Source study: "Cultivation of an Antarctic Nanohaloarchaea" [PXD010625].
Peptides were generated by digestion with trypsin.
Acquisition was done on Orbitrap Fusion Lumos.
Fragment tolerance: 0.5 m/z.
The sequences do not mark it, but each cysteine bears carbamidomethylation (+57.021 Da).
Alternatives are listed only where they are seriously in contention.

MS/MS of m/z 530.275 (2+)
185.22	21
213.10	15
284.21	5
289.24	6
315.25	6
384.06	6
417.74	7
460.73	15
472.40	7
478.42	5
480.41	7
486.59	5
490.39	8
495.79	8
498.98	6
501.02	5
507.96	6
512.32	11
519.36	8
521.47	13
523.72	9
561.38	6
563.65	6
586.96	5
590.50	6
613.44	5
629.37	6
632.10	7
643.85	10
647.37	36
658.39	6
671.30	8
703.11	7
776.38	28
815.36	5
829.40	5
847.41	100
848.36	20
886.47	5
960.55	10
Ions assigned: 289.24: y2, 519.36: y4, 590.50: y5, 647.37: y6, 776.38: y7, 847.41: y8, 960.55: y9, 213.10: b2, 284.21: b3, 629.37: y6-H2O, 829.40: y8-H2O, 185.22: a2, 521.47: prec-H2O²⁺, 848.36: y8 isotope
Rank 1: VLAEGATENR
Probability: 0.99
PTMs: none | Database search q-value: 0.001 | Order not fixed by the main ion series: T7-E8, N9-R10